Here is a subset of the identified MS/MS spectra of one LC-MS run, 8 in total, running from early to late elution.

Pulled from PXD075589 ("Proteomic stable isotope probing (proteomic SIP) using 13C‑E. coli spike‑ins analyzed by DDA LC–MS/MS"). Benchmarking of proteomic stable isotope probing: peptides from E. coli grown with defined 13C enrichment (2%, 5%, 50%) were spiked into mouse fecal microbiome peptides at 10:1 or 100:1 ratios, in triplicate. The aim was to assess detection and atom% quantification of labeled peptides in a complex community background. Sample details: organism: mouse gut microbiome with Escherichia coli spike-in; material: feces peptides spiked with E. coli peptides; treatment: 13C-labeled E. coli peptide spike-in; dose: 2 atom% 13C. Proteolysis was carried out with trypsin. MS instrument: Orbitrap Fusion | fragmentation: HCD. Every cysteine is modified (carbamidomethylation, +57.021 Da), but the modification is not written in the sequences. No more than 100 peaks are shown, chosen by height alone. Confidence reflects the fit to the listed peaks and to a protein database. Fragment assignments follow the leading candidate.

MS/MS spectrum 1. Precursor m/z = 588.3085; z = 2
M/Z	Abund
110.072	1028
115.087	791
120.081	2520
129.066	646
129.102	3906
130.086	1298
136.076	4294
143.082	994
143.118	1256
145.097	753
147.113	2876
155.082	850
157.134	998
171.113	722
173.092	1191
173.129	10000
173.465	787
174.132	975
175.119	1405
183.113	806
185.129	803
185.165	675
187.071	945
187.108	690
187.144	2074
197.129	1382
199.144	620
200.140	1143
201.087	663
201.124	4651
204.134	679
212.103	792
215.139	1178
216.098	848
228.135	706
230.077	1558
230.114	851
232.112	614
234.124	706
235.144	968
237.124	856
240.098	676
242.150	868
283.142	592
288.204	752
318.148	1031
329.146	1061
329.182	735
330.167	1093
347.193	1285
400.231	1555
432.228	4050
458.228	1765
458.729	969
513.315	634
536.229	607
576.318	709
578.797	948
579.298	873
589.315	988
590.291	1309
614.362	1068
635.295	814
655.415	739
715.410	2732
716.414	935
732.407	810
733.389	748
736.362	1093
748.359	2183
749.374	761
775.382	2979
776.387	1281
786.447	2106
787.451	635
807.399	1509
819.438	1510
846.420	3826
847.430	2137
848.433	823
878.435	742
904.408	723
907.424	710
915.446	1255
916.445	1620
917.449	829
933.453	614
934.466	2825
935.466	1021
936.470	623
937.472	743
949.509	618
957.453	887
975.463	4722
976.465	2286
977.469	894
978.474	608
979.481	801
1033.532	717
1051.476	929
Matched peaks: y1 = 147.113, y5 = 576.318, y7 = 732.407, y8 = 819.438, y9 = 934.466, y10 = 1033.532, b2 = 143.082, b3 = 242.150, y1-H2O = 129.102, y1-NH3 = 130.086, y2-H2O = 200.140, y2-NH3 = 201.124, a2 = 115.087, y9 iso1 = 935.466, y9 iso2 = 936.470
Top candidate: AAVDSGVCVVAK (confidence 99%)
Elemental formula: C49H86N14O17S; Order not shown by the fragments: G6-V7, C8-A11

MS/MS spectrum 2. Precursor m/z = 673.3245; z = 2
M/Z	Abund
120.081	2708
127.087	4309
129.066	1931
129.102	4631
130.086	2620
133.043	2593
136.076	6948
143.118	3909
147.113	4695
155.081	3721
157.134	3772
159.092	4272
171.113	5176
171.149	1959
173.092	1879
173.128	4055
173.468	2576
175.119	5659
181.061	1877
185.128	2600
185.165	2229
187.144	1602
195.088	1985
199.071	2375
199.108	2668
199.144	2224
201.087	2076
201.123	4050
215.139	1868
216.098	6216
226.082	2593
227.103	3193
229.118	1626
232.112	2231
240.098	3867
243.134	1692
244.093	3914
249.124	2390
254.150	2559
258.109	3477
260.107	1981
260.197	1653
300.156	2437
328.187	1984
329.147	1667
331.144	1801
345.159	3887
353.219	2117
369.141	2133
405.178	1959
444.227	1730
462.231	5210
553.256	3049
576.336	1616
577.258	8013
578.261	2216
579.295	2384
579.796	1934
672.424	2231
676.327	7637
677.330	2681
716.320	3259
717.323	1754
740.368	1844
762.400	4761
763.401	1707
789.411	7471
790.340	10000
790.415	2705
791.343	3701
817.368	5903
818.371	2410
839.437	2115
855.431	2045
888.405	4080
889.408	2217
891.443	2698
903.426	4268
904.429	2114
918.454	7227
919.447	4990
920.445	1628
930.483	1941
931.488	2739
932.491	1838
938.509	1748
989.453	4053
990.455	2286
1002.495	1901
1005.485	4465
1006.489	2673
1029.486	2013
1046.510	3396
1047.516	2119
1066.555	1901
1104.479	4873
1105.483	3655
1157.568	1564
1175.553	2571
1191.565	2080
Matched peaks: y1 = 147.113, y2 = 260.197, y5 = 576.336, y7 = 762.400, y8 = 891.443, y9 = 1005.485, y10 = 1191.565, b2 = 155.081, y1-H2O = 129.102, y1-NH3 = 130.086, a2 = 127.087, W immonium = 159.092, y7 iso1 = 763.401, y9 iso1 = 1006.489
Top candidate: GPWNEGESTQLK (confidence 90%)
Elemental formula: C58H88N16O21; Order not shown by the fragments: G1-P2, G6-E7, S8-Q10
Probable co-eluting peptide: NEDTATYFCAR/2 at m/z 674.29, with y1 = 175.119, b2 = 244.093, y4 = 553.256, y5 = 716.320, y6 = 817.368, y7 = 888.405, y8 = 989.453, y9 = 1104.479

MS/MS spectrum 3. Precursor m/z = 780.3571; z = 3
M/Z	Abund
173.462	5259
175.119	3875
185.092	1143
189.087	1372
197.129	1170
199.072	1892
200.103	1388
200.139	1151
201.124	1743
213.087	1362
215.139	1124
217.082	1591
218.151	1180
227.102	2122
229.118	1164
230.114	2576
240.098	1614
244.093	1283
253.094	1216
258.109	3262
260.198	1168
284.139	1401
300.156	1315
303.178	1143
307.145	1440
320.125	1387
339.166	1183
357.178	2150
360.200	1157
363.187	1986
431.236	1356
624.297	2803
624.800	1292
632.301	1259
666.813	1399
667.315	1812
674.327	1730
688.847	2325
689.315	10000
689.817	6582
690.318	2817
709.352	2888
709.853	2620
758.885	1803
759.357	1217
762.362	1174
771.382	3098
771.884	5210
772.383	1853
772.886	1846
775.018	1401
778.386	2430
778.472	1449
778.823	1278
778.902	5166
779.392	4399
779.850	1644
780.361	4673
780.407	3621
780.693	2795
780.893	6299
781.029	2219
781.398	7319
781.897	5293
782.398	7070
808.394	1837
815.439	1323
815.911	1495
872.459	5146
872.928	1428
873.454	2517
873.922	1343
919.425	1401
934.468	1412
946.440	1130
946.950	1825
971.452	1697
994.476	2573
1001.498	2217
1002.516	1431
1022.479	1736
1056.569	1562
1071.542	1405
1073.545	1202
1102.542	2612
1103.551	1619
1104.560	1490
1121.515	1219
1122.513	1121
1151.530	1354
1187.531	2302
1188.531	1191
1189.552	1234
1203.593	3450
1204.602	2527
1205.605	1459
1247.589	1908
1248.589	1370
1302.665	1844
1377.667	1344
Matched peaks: y1 = 175.119, y2 = 303.178, y5 = 632.301, y11 = 1247.589, y11^2+ = 624.297, y13^2+ = 709.352, y14^2+ = 758.885, y15^2+ = 815.911, y16^2+ = 872.928, y17^2+ = 946.440, b3 = 320.125, precursor^3+ = 780.361, y11^2+ iso1 = 624.800, y13^2+ iso1 = 709.853, precursor^3+ iso1 = 780.693, precursor^3+ iso2 = 781.029, y11 iso1 = 1248.589
Top candidate: FGDQM(ox)NNVAVTDGDKVEAEQR (confidence 90%)
Elemental formula: C95H151N29O38S; Order not shown by the fragments: F1-D3, A9-V10, T11-V16, E17-E19

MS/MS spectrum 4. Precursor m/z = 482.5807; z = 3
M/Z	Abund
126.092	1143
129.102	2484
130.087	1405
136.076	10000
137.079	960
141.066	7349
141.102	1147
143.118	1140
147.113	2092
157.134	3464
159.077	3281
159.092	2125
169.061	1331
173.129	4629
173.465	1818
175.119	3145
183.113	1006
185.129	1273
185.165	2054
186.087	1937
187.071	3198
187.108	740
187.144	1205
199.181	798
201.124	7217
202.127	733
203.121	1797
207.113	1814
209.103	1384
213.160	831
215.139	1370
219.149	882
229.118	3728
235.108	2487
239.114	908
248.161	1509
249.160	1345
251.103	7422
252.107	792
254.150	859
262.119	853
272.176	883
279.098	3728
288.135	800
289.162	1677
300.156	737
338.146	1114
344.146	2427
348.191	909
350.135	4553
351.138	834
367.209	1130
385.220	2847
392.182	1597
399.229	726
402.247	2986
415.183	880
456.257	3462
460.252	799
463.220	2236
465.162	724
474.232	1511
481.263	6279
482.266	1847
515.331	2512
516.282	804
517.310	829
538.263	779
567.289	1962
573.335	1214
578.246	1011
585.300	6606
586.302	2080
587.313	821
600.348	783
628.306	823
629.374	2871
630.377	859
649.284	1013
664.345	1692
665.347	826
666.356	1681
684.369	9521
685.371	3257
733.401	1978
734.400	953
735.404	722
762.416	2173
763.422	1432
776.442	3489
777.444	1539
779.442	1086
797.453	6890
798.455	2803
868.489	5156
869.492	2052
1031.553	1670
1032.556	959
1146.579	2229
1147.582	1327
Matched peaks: y1 = 147.113, y2 = 248.161, y3 = 385.220, y4 = 456.257, y5 = 585.300, y6 = 684.369, y7 = 797.453, y7^2+ = 399.229, y8 = 868.489, y9 = 1031.553, y9^2+ = 516.282, y10 = 1146.579, b2 = 187.071, b3 = 300.156, b4 = 415.183, b5 = 578.246, b6 = 649.284, y1-H2O = 129.102, y1-NH3 = 130.087, y3-H2O = 367.209, y5-H2O = 567.289, y6-H2O = 666.356, y7-H2O = 779.442, b2-H2O = 169.061, a2 = 159.077, internal EAH = 338.146, internal DID = 344.146, internal YAL = 348.191, internal DYA = 350.135, internal IDY = 392.182, internal IDYA = 463.220, Y immonium = 136.076, Y immonium iso1 = 137.079, internal DYA iso1 = 351.138, y5 iso1 = 586.302, y6 iso1 = 685.371, y7 iso1 = 798.455, y8 iso1 = 869.492, y9 iso1 = 1032.556, y10 iso1 = 1147.582
Top candidate: ADIDYALVEAHTK (confidence 99%)
Elemental formula: C64H100N16O22; Order not shown by the fragments: A1-D2

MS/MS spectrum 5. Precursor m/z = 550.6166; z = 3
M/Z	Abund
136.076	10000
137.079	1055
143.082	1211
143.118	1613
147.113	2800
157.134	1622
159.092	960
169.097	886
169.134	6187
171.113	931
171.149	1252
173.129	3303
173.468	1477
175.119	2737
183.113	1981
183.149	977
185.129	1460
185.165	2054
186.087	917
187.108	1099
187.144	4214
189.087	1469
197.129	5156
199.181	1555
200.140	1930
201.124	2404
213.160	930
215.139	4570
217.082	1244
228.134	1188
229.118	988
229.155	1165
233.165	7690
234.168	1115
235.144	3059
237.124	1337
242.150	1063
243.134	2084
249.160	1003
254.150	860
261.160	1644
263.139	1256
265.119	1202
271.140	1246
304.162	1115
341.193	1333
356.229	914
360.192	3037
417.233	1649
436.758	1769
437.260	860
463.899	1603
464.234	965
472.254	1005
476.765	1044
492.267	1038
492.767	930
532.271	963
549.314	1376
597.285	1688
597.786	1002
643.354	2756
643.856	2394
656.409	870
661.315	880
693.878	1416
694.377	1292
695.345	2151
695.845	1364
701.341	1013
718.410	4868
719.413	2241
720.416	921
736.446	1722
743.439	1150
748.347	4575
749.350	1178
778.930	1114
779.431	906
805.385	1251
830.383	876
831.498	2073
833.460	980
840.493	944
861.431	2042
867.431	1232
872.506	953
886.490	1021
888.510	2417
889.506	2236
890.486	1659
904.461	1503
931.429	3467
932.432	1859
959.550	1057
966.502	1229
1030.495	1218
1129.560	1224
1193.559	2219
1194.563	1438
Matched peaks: y1 = 147.113, y3 = 341.193, y6 = 701.341, y7 = 830.383, y8 = 931.429, y9 = 1030.495, y10 = 1193.559, y10^2+ = 597.285, y12^2+ = 695.345, y12^3+ = 463.899, b2 = 261.160, y8-CH4SO = 867.431, y9-CH4SO = 966.502, y10-CH4SO = 1129.560, a2 = 233.165, internal PVY = 360.192, Y immonium = 136.076, Y immonium iso1 = 137.079, a2 iso1 = 234.168, y12^3+ iso1 = 464.234, y10^2+ iso1 = 597.786, y12^2+ iso1 = 695.845, y8 iso1 = 932.432, y10 iso1 = 1194.563
Top candidate: FIPVYVTENM(ox)VGHK (confidence 99%)
Elemental formula: C76H116N18O21S; Order not shown by the fragments: F1-I2, P3-V4, N9-V11, G12-H13

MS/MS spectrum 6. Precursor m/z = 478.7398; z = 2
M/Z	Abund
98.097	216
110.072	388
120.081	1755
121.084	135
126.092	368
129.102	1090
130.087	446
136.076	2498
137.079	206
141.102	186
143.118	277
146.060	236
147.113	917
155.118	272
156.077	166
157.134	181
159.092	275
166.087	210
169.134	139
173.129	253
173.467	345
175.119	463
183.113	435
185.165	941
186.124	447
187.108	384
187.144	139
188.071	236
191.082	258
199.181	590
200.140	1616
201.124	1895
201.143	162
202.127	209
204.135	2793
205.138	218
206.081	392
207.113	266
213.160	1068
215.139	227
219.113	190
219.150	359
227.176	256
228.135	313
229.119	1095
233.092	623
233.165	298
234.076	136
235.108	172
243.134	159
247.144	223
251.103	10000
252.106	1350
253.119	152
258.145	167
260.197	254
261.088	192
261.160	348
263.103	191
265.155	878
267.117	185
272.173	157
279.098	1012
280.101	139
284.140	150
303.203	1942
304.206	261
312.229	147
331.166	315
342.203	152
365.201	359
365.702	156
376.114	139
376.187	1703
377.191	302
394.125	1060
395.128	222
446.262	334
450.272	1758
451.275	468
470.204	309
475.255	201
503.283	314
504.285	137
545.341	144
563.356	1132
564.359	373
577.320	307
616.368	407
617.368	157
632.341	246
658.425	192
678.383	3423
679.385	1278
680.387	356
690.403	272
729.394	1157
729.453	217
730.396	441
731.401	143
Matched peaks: y1 = 147.113, y2 = 204.135, y3 = 303.203, y4 = 450.272, y5 = 563.356, y6 = 678.383, b2 = 279.098, b3 = 394.125, y1-H2O = 129.102, y1-NH3 = 130.087, y2-H2O = 186.124, y2-NH3 = 187.108, b2-H2O = 261.088, b3-H2O = 376.114, a2 = 251.103, internal DI-CO = 201.124, internal FV-CO = 219.150, internal DI = 229.119, internal IF-CO = 233.165, internal FV = 247.144, internal IF = 261.160, internal DIF = 376.187, internal DIFV = 475.255, F immonium = 120.081, Y immonium = 136.076, F immonium iso1 = 121.084, Y immonium iso1 = 137.079, internal DI-CO iso1 = 202.127, y2 iso1 = 205.138, a2 iso1 = 252.106, b2 iso1 = 280.101, y3 iso1 = 304.206, internal DIF iso1 = 377.191, b3 iso1 = 395.128, y4 iso1 = 451.275, y5 iso1 = 564.359, y6 iso1 = 679.385, y6 iso2 = 680.387
Top candidate: DYDIFVGK (confidence 99%)
Elemental formula: C45H65N9O14; Order not shown by the fragments: D1-Y2

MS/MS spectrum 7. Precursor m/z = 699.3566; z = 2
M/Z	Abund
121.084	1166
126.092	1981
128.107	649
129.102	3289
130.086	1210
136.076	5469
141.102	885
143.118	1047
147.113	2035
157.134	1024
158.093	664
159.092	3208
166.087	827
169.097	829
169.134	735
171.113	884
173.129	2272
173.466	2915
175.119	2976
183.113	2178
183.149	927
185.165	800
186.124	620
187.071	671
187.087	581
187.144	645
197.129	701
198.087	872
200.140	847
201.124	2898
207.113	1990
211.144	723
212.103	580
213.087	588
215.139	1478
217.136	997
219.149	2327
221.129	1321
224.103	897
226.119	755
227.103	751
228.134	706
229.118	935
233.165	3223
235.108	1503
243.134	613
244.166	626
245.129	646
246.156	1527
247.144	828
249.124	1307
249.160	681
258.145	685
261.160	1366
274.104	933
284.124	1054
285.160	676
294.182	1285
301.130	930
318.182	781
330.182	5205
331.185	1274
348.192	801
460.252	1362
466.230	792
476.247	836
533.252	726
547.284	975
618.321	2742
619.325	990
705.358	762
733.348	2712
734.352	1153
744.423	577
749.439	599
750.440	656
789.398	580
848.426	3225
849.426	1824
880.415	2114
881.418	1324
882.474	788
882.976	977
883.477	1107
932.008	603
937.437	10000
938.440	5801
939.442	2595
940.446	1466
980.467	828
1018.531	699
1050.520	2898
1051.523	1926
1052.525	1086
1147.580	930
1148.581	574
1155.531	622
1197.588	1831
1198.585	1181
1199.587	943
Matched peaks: y1 = 175.119, y2 = 246.156, y4 = 476.247, y5 = 547.284, y6 = 618.321, y7 = 733.348, y8 = 880.415, y9 = 937.437, y10 = 1050.520, y11 = 1197.588, b2 = 201.124, b3 = 348.192, y1-NH3 = 158.093, b2-H2O = 183.113, b3-H2O = 330.182, a2 = 173.129, internal FLG = 318.182, b3-H2O iso1 = 331.185, y6 iso1 = 619.325, y7 iso1 = 734.352, y8 iso1 = 881.418, y9 iso1 = 938.440, y9 iso2 = 939.442, y9 iso3 = 940.446, y10 iso1 = 1051.523, y10 iso2 = 1052.525, y11 iso1 = 1198.585, y11 iso2 = 1199.587
Top candidate: VTFLGFDAATEAR (confidence 99%)
Elemental formula: C63H96N16O20; Order not shown by the fragments: V1-T2, T10-E11

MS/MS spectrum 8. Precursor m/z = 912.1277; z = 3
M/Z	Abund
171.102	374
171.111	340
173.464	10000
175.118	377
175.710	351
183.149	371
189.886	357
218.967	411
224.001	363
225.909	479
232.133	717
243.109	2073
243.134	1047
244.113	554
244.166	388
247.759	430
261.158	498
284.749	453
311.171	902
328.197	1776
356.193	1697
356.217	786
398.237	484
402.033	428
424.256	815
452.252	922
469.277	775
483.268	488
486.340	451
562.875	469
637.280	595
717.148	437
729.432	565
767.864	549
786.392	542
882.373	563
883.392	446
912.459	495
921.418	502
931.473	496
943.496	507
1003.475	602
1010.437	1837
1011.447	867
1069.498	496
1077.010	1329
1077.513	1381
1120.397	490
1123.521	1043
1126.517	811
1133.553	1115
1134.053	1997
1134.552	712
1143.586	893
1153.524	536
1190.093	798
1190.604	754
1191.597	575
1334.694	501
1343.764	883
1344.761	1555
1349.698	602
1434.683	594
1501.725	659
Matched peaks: y7 = 637.280, y10 = 882.373, y12 = 1010.437, y13 = 1123.521, y16 = 1501.725, y20^2+ = 1003.475, y21^2+ = 1077.010, y22^2+ = 1133.553, y23^2+ = 1190.093, b3 = 243.109, b4 = 356.193, b5 = 469.277, b7 = 729.432, b5-NH3 = 452.252, a4 = 328.197, internal GNII = 398.237, b3 iso1 = 244.113, y12 iso1 = 1011.447, y21^2+ iso1 = 1077.513, y22^2+ iso1 = 1134.053, y22^2+ iso2 = 1134.552, y23^2+ iso1 = 1190.604
Top candidate: AGNIILFFDEIHQIIGAGSTGDSSGSK (confidence 90%)
Elemental formula: C120H188N32O41; Order not shown by the fragments: A1-N3, F8-I11, H12-I14, G16-A17, G18-T20, G21-K27